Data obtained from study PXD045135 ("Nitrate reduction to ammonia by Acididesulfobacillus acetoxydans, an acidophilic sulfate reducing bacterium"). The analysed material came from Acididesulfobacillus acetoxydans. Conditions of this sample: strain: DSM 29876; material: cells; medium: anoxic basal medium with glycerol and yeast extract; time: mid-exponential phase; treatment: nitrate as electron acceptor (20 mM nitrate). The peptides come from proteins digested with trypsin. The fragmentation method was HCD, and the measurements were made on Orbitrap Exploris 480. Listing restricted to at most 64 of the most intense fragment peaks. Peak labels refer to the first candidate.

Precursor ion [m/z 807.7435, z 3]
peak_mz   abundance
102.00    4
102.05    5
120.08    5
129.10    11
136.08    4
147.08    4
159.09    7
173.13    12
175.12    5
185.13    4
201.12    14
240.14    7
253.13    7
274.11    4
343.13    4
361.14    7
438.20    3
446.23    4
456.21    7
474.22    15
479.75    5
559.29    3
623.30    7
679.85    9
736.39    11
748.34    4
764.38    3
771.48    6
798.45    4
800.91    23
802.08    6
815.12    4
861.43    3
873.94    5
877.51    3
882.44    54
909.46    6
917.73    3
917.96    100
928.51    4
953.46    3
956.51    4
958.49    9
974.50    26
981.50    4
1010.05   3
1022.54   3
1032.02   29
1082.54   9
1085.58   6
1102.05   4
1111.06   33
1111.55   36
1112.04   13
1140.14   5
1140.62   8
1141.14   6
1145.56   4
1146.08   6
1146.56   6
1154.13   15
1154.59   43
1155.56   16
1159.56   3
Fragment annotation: 175.12 y(1) +R, 623.30 y(10) 2+, 679.85 y(11) 2+ +L, 736.39 y(12) 2+ +L, 800.91 y(13) 2+ +E, 882.44 y(14) 2+ +Y, 917.96 y(15) 2+ +A, 974.50 y(16) 2+ +I, 1032.02 y(17) 2+ +D, 1082.54 y(18) 2+ +T, 1111.06 y(19) 2+ +G, 201.12 b(2) +LS, 474.22 b(5) +GTD, 909.46 y(15)-NH3 2+, 1102.05 y(19)-H2O 2+, 1145.56 y(20)-H2O 2+, 240.14 b(3)-H2O, 456.21 b(5)-H2O, 173.13 a(2), 446.23 a(5), 185.13 internal IA, 274.11 internal GTD, 361.14 internal SGTD, 102.05 imm. E, 136.08 imm. Y
First choice: LSGTDIAYELLQSHGRPMNYR
Confidence: almost certain
Elemental formula: C105H165N31O33S
Theoretical neutral mass: 2420.1907 Da
Precursor error: +7.4 ppm
Intensity explained: 58%
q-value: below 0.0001
From protein: RNAP delta factor (DEACI_0385, A0A8S0W1R3)
Neutral mass: 2420.209 Da
Stretches of unproven order: L1-S2, Q12-Y20